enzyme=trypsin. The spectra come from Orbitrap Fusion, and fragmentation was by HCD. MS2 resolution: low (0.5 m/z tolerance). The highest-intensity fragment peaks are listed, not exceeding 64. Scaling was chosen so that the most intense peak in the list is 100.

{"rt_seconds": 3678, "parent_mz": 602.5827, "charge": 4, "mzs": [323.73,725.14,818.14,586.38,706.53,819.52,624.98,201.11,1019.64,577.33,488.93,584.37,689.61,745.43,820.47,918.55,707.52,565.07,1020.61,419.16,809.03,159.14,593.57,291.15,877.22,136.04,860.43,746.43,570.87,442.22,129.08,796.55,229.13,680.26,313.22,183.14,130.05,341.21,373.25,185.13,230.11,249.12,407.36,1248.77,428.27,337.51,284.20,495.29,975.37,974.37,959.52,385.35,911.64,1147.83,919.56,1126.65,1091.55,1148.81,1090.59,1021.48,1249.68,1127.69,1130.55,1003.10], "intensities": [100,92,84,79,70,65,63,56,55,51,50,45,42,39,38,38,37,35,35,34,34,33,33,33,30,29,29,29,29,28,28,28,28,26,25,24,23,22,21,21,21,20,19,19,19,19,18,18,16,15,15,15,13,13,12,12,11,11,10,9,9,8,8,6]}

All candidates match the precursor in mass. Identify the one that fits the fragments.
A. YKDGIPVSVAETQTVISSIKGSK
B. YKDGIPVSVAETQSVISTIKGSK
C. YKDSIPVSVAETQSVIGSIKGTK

YKDGIPVSVAETQTVISSIKGSK, listed as A. The b and y ion matches total 18 for A, 15 for B and 5 for C.

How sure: 99%
Interpreted peaks: 291.15 [y3], 419.16 [y4], 819.52 [y8], 918.55 [y9], 1019.64 [y10], 1147.83 [y11], 1248.77 [y12], 624.98 [y12++], 689.61 [y13++], 725.14 [y14++], 818.14 [y16++], 407.36 [b3], 577.33 [b5], 860.43 [b8], 959.52 [b9], 745.43 [b14++], 129.08 [y1-H2O], 706.53 [y7 or b20+++], 136.04 [immonium Y], 820.47 [y8 isotope], 919.56 [y9 isotope], 1020.61 [y10 isotope], 1148.81 [y11 isotope], 1249.68 [y12 isotope]